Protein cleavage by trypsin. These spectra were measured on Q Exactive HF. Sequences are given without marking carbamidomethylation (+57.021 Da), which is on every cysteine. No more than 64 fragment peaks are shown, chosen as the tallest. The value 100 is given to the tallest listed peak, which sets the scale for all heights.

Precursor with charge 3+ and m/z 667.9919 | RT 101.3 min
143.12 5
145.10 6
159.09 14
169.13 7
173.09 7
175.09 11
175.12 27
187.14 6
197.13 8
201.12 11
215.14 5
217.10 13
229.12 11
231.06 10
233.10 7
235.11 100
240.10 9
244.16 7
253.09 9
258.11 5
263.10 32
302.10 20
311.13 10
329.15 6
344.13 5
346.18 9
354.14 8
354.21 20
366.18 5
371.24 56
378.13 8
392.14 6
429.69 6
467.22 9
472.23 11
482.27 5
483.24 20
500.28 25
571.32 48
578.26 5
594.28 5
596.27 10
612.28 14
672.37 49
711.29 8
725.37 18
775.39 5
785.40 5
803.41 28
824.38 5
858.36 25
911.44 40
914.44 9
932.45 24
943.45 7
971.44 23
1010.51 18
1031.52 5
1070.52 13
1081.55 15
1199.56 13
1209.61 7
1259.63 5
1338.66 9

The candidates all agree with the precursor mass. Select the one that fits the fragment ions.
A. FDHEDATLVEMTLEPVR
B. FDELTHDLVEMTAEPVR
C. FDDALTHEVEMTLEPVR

Option B: FDELTHDLVEMTAEPVR.

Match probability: 0.99
Annotated peaks:
m/z 145.10: int. TA-CO
m/z 169.13: int. PV-CO
m/z 173.09: int. TA
m/z 175.12: y1+
m/z 187.14: int. LT-CO
m/z 197.13: int. PV
m/z 201.12: int. DL-CO
m/z 215.14: int. LT
m/z 229.12: int. DL
m/z 233.10: int. MT
m/z 235.11: a2+
m/z 253.09: int. HD
m/z 263.10: b2+
m/z 354.14: int. THD
m/z 354.21: y3-NH3+
m/z 366.18: int. HDL
m/z 371.24: y3+
m/z 392.14: b3+
m/z 429.69: b7++
m/z 467.22: int. LTHD
m/z 482.27: y4-H2O+
m/z 500.28: y4+
m/z 571.32: y5+
m/z 672.37: y6+
m/z 785.40: y7-H2O+
m/z 803.41: y7+
m/z 858.36: b7+
m/z 932.45: y8+
m/z 943.45: a8+
m/z 971.44: b8+
m/z 1031.52: y9+
m/z 1070.52: b9+
m/z 1199.56: b10+
m/z 1259.63: y11+
Likely interfering peptide: DFDDAVEQAVWLEHGNR, charge 3, m/z 667.64; its peaks: y3+ 346.18, b3+ 378.13, y4+ 483.24, y5+ 612.28, y6+ 725.37, y7+ 911.44, y8+ 1010.51, y9+ 1081.55, y10+ 1209.61, y11+ 1338.66